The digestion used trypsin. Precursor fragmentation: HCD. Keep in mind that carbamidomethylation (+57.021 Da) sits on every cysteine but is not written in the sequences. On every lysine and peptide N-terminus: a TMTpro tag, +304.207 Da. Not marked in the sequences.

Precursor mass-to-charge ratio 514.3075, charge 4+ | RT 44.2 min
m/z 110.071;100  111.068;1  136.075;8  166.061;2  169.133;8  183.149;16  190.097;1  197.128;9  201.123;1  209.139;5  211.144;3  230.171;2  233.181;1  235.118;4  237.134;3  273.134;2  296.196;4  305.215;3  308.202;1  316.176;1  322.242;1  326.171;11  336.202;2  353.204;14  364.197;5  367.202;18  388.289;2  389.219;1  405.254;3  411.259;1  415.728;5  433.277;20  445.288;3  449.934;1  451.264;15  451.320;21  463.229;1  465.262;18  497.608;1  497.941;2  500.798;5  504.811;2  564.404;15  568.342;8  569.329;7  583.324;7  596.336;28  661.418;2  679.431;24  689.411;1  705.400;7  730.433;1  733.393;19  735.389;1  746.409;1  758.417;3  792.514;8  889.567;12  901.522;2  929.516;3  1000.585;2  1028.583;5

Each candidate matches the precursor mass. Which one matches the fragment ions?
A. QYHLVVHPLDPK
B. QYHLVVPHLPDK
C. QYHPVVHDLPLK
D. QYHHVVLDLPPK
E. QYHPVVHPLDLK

E, i.e. QYHPVVHPLDLK. In terms of matched b and y ions, the counts are 6 for A, 6 for B, 16 for C, 7 for D and 18 for E.

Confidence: high
Interpreted peaks: H immonium at 110.071 | Y immonium at 136.075 | int. PV-CO at 169.133 | int. PL-CO at 183.149 | int. PV at 197.128 | int. VH-CO at 209.139 | int. PL at 211.144 | int. HP at 235.118 | int. VH at 237.134 | int. PVV at 296.196 | tag ion at 305.215 | int. PLD at 326.171 | int. VVH at 336.202 | b3++ at 367.202 | b7+++ at 389.219 | b4++ at 415.728 | b1 at 433.277 | y5++ at 445.288 | y1 at 451.320 | int. HPLD at 463.229 | b5++ at 465.262 | b10+++ at 497.608 | b10+++ 13C at 497.941 | y6-H2O++ at 504.811 | y2 at 564.404 | a2 at 568.342 | b7++ at 583.324 | b2 at 596.336 | y9++ at 661.418 | y3 at 679.431 | a3 at 705.400 | b3 at 733.393 | y4 at 792.514 | y5 at 889.567 | a5 at 901.522 | b5 at 929.516 | a6 at 1000.585 | b6 at 1028.583